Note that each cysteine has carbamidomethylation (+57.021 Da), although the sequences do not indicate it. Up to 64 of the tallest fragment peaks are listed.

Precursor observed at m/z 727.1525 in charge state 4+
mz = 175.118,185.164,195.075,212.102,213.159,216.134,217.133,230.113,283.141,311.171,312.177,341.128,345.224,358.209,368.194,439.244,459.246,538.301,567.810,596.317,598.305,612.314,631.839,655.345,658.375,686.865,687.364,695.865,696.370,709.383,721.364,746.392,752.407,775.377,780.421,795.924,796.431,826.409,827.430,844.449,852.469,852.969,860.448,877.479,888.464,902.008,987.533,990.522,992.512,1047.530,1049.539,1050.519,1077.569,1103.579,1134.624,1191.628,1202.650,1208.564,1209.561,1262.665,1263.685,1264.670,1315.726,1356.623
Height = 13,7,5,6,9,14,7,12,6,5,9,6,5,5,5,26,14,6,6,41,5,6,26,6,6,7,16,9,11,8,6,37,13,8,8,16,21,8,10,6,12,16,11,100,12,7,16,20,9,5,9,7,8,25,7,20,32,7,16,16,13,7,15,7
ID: SKPGLSWAYLVLVTQAGGSLPALHFHR
Posterior probability: 99%
Also possible: none close
Modifications: none
Calculated mass: 2904.5763 Da
Bond coverage: 17 of 26
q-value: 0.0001
Measured neutral mass: 2904.581 Da
Ion assignments: y1 at 175.118 | int(LV-CO) at 185.164 | int(TQ-H2O) at 212.102 | int(LV) at 213.159 | b2 at 216.134 | int(TQ) at 230.113 | y2 at 312.177 | y7^2+ at 439.244 | y3 at 459.246 | y10^2+ at 567.810 | y11^2+ at 596.317 | int(PGLSWA) at 612.314 | y12^2+ at 631.839 | b12^2+ at 658.375 | y13-H2O^2+ at 686.865 | y13-NH3^2+ at 687.364 | y13^2+ at 695.865 | y13^2+ 13C at 696.370 | y5 at 709.383 | y14^2+ at 746.392 | y6 at 780.421 | y15^2+ at 795.924 | y15^2+ 13C at 796.431 | b8 at 827.430 | y16^2+ at 852.469 | y16^2+ 13C at 852.969 | y7-NH3 at 860.448 | y7 at 877.479 | y17^2+ at 902.008 | b9 at 990.522 | b10 at 1103.579 | y10 at 1134.624 | y11 at 1191.628 | b11 at 1202.650 | y12 at 1262.665 | b12 at 1315.726

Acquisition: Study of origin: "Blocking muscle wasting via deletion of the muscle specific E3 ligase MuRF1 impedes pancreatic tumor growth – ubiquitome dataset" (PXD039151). This sample is of Mus musculus origin. Recorded for this sample: material: tibialis anterior muscle (pooled); extract: diGly (K-ε-GG) ubiquitin remnant peptide enrichment. The digesting enzyme was trypsin. MS2 spectra: HCD, acquired on Orbitrap Fusion Lumos.